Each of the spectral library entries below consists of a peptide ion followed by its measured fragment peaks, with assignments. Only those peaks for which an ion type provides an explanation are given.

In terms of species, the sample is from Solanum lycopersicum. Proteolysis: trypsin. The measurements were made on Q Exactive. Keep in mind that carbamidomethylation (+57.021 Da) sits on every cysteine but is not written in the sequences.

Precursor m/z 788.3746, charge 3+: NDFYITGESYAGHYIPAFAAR
120.081 86 imm(F)
136.076 51 imm(Y)
175.119 16 y1
202.083 26 a2
230.077 66 b2
249.160 31 int(YI-CO)
277.154 16 int(YI)
283.144 17 int(FY-CO)
311.140 12 int(FY)
349.151 10 a3
359.138 8 b3-H2O
360.117 10 b3-NH3
377.146 94 b3
540.210 11 b4
632.352 100 y6
712.362 16 y13 2+
745.435 32 y7
805.392 22 y15 2+
855.915 44 y16 2+
908.497 45 y8
912.459 25 y17 2+
1045.560 17 y9
1102.579 46 y10
1173.617 29 y11
1336.679 11 y12
Chance of being right: 99%

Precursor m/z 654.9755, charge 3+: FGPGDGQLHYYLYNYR
110.071 25 imm(H)
120.081 100 imm(F)
127.087 17 int(GP-CO)
136.076 38 imm(Y)
155.082 7 int(GP)
175.119 18 y1
177.103 7 a2
435.204 7 y3-NH3
596.281 15 y8 2+
615.289 20 y4
728.368 14 y5
813.367 6 b14 2+
831.394 19 y13 2+
831.894 35 y13 2+ M+1
891.439 44 y6
1054.502 51 y7
1191.543 27 y8
1304.645 8 y9
Chance of being right: 99%